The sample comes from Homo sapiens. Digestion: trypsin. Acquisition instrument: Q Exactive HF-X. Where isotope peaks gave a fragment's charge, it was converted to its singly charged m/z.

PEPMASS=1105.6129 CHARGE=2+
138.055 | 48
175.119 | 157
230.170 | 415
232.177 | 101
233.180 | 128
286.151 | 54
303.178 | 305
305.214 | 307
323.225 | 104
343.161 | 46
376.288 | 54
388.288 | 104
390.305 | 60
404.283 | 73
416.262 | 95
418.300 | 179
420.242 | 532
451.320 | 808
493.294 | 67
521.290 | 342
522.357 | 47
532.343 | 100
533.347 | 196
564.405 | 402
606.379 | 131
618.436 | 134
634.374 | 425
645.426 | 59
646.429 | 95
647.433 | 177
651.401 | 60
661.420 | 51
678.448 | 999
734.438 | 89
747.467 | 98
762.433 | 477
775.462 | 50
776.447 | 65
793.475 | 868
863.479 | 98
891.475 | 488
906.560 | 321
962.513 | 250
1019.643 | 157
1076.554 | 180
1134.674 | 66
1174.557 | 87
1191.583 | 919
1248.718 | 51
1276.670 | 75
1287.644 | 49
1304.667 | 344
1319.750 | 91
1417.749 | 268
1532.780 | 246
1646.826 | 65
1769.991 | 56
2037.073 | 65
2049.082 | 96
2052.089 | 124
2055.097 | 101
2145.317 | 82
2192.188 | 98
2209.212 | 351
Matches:
1. [+304.2071]-DTLQEANDILN[+0.9840]NLK[+304.2071], probability 0.99
Monoisotopic mass: 2209.2087 Da
Error: +1.1 ppm
Backbone bonds with an ion: 13 of 13
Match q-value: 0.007
Precursor neutral mass: 2209.211 Da
Matched peaks: 451.320 [y1], 564.405 [y2], 678.448 [y3], 793.475 [y4], 906.560 [y5], 1019.643 [y6], 1134.674 [y7], 1248.718 [y8], 1319.750 [y9], 420.242 [b1], 521.290 [b2], 634.374 [b3], 762.433 [b4], 891.475 [b5], 962.513 [b6], 1076.554 [b7], 1191.583 [b8], 1304.667 [b9], 1417.749 [b10], 1532.780 [b11], 1646.826 [b12], 661.420 [y3-NH3], 775.462 [y4-H2O], 776.447 [y4-NH3], 1174.557 [b8-NH3], 1287.644 [b9-NH3], 493.294 [a2], 606.379 [a3], 734.438 [a4], 863.479 [a5], 1276.670 [a9], 343.161 [int NDI], 305.214 [whole tag]